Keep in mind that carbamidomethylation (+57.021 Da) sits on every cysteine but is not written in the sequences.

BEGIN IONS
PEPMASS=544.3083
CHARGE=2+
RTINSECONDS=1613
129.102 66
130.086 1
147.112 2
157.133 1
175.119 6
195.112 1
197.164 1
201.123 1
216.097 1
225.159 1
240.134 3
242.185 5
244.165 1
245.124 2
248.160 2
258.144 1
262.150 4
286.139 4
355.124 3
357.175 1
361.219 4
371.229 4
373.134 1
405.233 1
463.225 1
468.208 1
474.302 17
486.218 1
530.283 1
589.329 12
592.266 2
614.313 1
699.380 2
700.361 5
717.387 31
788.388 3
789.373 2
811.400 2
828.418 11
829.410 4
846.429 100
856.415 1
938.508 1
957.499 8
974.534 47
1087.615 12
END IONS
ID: IKEQDLVSR
Confidence: 0.99
Modifications: none
Formula: C46H82N14O16
Calculated mass: 1086.6033 Da
Matched intensity: 62%
Cleavages seen: 7 of 8
Species: Mus musculus
Residues the ladder does not order: I1-K2
Peak annotations:
  175.119 y1+
  225.159 b2-NH3+
  240.134 internal KE-H2O
  242.185 b2+
  245.124 y2-NH3+
  258.144 internal KE
  262.150 y2+
  355.124 internal EQD-H2O
  357.175 internal QDL
  361.219 y3+
  371.229 b3+
  373.134 internal EQD
  474.302 y4+
  486.218 internal EQDL
  589.329 y5+
  614.313 b5+
  699.380 y6-H2O+
  700.361 y6-NH3+
  717.387 y6+
  828.418 y7-H2O+
  829.410 y7-NH3+
  846.429 y7+
  957.499 y8-NH3+
  1087.615 precursor+

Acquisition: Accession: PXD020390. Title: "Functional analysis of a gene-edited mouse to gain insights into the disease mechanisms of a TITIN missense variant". Sample species: Mus musculus. Conditions of this sample: material: heart. Protease used: trypsin. MS used: Q Exactive.